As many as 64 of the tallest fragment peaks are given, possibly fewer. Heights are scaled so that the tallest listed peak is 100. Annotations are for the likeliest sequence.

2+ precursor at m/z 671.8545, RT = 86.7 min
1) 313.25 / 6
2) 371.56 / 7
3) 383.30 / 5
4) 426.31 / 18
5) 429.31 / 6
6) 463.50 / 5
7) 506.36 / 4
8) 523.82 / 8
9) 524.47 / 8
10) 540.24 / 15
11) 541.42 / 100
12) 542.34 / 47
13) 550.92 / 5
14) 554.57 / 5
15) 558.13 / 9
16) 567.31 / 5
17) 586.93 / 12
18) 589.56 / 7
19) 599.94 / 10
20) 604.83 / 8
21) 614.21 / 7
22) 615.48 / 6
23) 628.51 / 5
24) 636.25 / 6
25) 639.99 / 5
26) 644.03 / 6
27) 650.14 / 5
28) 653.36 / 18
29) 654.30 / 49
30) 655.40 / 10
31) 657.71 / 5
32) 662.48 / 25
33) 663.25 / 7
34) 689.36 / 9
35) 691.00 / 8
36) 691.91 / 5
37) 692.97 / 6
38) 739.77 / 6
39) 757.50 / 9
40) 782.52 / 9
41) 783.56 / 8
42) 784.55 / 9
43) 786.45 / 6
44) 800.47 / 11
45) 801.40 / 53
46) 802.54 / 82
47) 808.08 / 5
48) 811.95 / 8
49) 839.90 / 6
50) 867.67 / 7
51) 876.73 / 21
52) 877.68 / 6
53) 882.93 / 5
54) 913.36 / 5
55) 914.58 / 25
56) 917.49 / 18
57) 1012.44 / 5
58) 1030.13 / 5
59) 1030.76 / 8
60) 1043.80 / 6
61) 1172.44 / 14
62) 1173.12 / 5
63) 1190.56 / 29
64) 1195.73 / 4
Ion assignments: 313.25 = y2 | 426.31 = y3 | 541.42 = y4 | 654.30 = y5 | 801.40 = y6 | 914.58 = y7 | 586.93 = y9^2+ | 429.31 = b4 | 689.36 = b6 | 802.54 = b7 | 917.49 = b8 | 1190.56 = b10 | 784.55 = b7-H2O | 655.40 = y5 isotope
Top candidate: GIEELFLDLC[Carbamidomethyl]K[Label:13C(6)] - high
Mods: carbamidomethylation on C10 and a heavy SILAC label on K11 | Calculated monoisotopic mass: 1341.6946 Da | Intensity explained: 50% | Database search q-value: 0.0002 | From protein: Ras-related protein Rab-21 (Rab21, P35282) | Location: 166-176 | Order not shown by the fragments: G1-I2

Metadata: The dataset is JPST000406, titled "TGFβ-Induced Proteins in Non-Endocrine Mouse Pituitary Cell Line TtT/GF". Species: Mus musculus. Digested with trypsin. The mass spectrometer was LTQ Orbitrap. Fragment tolerance: 0.5 m/z.